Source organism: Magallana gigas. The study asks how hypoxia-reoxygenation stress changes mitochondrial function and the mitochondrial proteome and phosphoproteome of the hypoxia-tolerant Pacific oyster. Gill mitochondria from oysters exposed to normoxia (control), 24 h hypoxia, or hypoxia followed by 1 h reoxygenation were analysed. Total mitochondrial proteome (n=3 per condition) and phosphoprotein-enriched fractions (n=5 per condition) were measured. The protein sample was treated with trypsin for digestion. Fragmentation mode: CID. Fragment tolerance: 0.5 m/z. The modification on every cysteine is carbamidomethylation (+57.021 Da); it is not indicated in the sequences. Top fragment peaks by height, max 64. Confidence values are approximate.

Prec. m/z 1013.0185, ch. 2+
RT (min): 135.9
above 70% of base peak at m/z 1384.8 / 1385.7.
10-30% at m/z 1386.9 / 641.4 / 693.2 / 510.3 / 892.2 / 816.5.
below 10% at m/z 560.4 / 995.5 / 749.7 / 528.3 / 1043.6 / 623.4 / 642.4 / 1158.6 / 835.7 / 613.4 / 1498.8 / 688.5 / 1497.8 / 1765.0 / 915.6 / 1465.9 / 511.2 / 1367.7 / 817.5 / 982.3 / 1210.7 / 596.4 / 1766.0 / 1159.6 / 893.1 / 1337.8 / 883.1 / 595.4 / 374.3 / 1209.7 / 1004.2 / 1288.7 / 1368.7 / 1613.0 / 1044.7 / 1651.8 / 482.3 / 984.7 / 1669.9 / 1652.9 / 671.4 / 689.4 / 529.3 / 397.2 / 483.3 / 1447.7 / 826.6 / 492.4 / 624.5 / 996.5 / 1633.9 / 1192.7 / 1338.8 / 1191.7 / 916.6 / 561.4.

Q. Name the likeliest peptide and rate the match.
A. ELLGDIPEDQVQQWINK (prob. 99%)

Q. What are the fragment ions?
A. y3 374.3, b5-H2O 510.3, b5 528.3, b5 M+1 529.3, y4 560.4, y4 M+1 561.4, a6 613.4, b6-H2O 623.4, b6-H2O M+1 624.5, b6 641.4, b6 M+1 642.4, y5 688.5, y5 M+1 689.4, y11++ 693.2, y6 816.5, y6 M+1 817.5, y14++ 835.7, y15++ 892.2, y7 915.6, y7 M+1 916.6, precursor-H2O++ 1004.2, y8 1043.6, y8 M+1 1044.7, y9 1158.6, y9 M+1 1159.6, b11-NH3 1192.7, b11 1209.7, b12 1337.8, b12 M+1 1338.8, y11-NH3 1367.7, y11-NH3 M+1 1368.7, y11 1384.8, y11 M+1 1385.7, b13-H2O 1447.7, b13 1465.9, y12 1497.8, y12 M+1 1498.8, y13 1613.0, b14-H2O 1633.9, b14 1651.8

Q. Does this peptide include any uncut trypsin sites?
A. No site was missed.

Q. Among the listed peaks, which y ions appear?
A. y3, y4, y5, y6, y7, y8, y9, y11, y12, y13, y14 and y15.